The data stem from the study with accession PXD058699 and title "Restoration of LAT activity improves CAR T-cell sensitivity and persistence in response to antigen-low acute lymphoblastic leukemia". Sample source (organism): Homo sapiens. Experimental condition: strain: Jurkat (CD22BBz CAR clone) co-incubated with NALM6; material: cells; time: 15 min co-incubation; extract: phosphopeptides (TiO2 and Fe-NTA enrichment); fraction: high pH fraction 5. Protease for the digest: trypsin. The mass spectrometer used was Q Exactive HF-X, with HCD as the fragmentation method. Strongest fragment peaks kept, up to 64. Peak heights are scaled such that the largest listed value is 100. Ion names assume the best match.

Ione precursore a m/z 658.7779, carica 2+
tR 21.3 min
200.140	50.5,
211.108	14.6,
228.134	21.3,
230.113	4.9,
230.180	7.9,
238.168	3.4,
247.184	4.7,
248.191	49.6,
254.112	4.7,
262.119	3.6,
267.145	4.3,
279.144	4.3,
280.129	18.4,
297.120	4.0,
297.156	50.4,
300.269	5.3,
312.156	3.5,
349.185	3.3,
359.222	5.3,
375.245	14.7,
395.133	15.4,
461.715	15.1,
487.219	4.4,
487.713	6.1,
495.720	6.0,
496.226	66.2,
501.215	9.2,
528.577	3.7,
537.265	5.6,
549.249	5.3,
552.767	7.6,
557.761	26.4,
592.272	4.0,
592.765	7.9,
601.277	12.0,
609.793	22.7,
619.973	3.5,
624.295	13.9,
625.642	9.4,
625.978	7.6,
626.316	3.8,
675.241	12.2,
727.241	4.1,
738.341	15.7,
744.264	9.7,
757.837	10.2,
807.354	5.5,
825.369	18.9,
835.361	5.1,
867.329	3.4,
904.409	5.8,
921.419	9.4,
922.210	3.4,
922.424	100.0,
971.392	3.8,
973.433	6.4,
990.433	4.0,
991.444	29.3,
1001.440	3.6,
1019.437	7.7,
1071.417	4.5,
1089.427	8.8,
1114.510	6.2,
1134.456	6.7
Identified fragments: y2 +PK(+4.03) at 248.191; y4 +C(+57.02)E at 537.265; y5 +S at 624.295; y6 +N at 738.341; y7 +S at 825.369; y8 +P at 922.424; y8 2+ at 461.715; y9 +S(+79.97) at 1089.427; b2 +NL at 228.134; b3 +S(+79.97) at 395.133; y2-H2O at 230.180; y3-H2O at 359.222; y7-H2O at 807.354; y8-H2O at 904.409; y9-H3PO4 at 991.444; y9-H2O at 1071.417; y9-H3PO4 2+ at 496.226; y10-H3PO4 2+ at 552.767; b2-NH3 at 211.108; b3-H3PO4 at 297.156; b9-H3PO4 at 971.392; a2 at 200.140; precursor-H3PO4 2+ at 609.793; int PSNSC(+57.02)E at 675.241
Match: NLS(+79.97)PSNSC(+57.02)EPK(+4.03) (0.99)
PTMs: phosphorylation on S3, carbamidomethylation on C8 and a SILAC label on K11
Chemical formula: C49H78[2H]4N15O23PS
Precursor mass error: -0.4 ppm
Intensity explained: 67%
Bond coverage: 7 of 10
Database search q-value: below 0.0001
Protein: Transcription factor TFIIIB component B'' homolog (BDP1, A6H8Y1)
Residues: 1522-1532